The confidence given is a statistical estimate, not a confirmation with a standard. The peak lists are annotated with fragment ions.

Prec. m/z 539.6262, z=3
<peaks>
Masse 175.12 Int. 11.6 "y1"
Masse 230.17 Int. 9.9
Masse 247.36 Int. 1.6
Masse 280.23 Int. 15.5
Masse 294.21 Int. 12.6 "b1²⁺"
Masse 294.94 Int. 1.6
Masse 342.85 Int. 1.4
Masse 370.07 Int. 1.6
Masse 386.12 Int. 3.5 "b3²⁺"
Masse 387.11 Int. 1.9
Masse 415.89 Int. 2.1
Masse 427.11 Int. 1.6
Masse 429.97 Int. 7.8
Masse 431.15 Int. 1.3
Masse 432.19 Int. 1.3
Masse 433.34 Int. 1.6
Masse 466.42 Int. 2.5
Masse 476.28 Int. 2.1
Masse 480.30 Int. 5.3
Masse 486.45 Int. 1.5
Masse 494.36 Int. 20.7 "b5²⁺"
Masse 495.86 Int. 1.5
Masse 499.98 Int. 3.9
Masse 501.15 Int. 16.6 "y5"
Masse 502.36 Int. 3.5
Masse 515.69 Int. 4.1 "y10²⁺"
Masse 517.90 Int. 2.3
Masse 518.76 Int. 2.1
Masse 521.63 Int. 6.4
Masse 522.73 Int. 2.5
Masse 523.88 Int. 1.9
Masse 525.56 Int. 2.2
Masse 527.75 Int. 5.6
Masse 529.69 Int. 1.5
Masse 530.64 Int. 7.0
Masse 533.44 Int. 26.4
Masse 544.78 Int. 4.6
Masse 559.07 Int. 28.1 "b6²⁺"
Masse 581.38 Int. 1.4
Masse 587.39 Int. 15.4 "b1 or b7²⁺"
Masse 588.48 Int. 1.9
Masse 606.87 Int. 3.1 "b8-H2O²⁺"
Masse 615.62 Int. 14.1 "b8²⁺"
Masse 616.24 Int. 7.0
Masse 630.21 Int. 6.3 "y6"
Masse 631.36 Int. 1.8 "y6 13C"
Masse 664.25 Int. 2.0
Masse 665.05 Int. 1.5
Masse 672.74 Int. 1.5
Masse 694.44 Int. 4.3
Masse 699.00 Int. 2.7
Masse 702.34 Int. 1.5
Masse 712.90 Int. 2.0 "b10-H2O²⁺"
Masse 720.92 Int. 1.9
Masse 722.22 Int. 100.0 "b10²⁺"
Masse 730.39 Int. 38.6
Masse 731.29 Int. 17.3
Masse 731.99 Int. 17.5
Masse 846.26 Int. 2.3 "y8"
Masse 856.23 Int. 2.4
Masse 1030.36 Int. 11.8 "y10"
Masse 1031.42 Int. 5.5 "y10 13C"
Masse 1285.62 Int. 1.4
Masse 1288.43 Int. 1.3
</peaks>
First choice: [TMT6plex]-K[TMT6plex]PSSEEGGPDR (very high)
Formula: C62[13C]8H115N17[15N]2O24
Calculated mass: 1615.8571 Da
Mass error: -0.2 ppm
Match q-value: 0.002

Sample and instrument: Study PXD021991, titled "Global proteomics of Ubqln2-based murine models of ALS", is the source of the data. The study's record names Homo sapiens and Mus musculus. Experimental condition: material: hippocampus; tmt channels: Ubqln2 knockout and wild type littermates mixed; method: TMT10-plex SPS-MS3, Orbitrap Fusion; fraction: 3. Enzyme used for proteolysis: trypsin. Fragmentation technique: CID. Expect fragment mass errors of up to 0.5 m/z.